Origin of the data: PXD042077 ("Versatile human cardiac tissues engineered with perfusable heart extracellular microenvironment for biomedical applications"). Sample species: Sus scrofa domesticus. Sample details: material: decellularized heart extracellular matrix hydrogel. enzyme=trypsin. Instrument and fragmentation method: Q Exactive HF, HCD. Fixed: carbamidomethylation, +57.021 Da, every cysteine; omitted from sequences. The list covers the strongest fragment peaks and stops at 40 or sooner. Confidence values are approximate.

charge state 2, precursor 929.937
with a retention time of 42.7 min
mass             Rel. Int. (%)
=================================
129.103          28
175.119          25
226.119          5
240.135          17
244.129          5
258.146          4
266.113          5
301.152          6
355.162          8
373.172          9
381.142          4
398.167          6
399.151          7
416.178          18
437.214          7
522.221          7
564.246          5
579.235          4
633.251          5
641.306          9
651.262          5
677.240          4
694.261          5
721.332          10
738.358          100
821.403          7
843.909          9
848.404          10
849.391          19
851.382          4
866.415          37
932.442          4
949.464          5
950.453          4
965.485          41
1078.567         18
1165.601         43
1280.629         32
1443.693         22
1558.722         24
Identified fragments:
* 175.119 = y1
* 437.214 = y3
* 641.306 = y5
* 738.358 = y6
* 866.415 = y7
* 965.485 = y8
* 1078.567 = y9
* 1165.601 = y10
* 1280.629 = y11
* 1443.693 = y12
* 1558.722 = y13
* 843.909 = y14^2
* 301.152 = b2
* 416.178 = b3
* 579.235 = b4
* 694.261 = b5
* 721.332 = y6-NH3
* 848.404 = y7-H2O
* 849.391 = y7-NH3
* 398.167 = b3-H2O
* 399.151 = b3-NH3
* 677.240 = b5-NH3
* 226.119 = internal QP
* 244.129 = internal KD
* 522.221 = internal KDYD
* 564.246 = internal PGFFD
Best match: (+43.01)-EKDYDSLVQPGFFDR (prob. 0.90)
Chemical formula: C83H119N21O28
Monoisotopic mass: 1857.8533 Da
Explained intensity: 81%
Bonds covered: 12 of 14
Stretches of unproven order: G11-F12, F13-D14